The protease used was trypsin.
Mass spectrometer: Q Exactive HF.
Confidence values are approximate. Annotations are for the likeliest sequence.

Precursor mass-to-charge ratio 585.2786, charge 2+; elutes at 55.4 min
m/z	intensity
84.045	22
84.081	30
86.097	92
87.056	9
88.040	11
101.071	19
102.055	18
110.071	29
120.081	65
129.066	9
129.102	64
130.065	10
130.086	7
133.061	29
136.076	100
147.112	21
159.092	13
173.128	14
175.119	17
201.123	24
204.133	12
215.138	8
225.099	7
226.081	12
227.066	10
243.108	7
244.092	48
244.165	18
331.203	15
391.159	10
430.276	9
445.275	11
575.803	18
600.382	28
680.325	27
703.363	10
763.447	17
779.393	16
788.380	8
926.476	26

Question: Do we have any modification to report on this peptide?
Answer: The answer is no.

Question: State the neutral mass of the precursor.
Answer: 1168.543 Da, i.e. (m/z − 1.00728) × 2.

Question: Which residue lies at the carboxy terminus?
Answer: Lysine [K].

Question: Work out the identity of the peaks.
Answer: y1 (147.112), y2 (244.165), y6 (680.325), y7 (779.393), b2 (244.092), b3 (391.159), y1-H2O (129.102), y1-NH3 (130.086), b2-H2O (226.081), b2-NH3 (227.066), a1 (88.040), Imm-Q-NH3 (84.045), Imm-K-NH3 (84.081), Imm-Q (101.071), Imm-F (120.081)

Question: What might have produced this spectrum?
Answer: DQFVSFDSPK
Estimated probability: 0.99

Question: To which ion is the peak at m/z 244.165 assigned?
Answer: At m/z 244.165: y2, corresponding to the last 2 residues (PK), charge 1+.